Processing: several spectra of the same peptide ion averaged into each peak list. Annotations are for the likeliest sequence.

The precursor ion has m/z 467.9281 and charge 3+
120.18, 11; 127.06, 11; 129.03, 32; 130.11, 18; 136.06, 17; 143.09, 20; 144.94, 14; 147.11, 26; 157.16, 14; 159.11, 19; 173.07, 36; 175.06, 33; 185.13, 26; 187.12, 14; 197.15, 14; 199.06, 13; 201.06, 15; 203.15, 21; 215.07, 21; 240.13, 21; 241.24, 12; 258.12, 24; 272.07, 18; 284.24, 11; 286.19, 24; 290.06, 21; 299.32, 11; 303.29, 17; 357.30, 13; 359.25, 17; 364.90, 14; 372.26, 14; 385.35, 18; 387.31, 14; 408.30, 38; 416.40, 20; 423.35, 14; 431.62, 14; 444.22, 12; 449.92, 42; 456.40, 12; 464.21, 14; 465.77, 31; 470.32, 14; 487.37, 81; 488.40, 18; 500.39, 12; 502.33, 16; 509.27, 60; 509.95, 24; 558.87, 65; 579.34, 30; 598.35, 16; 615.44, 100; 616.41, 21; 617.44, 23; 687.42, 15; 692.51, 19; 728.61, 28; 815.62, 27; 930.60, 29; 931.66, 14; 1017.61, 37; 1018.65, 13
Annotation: 615.44 y5, 487.37 y4, 558.87 y10++, 509.27 y9++, 408.30 y7++, 1017.61 y9, 173.07 b2, 465.77 y8++, 930.60 y8, 728.61 y6, 815.62 y7, 147.11 y1, 286.19 b3, 258.12 a3, 616.41 y5 isotope, 416.40 y3, 488.40 y4 isotope, 385.35 b8-H2O++ or b4, 303.29 y2, 364.90 y6++, 931.66 y8 isotope, 470.32 y4-NH3, 1018.65 y9 isotope, 357.30 a4
Assignment: N(deam)GIVSDSLQAIRK
Conf.: secure
Close rivals: none found
Modifications: deamidation on N1; Calculated monoisotopic mass: 1400.7623 Da; Intensity explained: 52%; Cleavages seen: 11 of 12; Order taken from the database: N1-G2

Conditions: This one is from Zea mays. The peptide ions were fragmented by HCD. Fragment masses are of low resolution, good to about 0.5 m/z.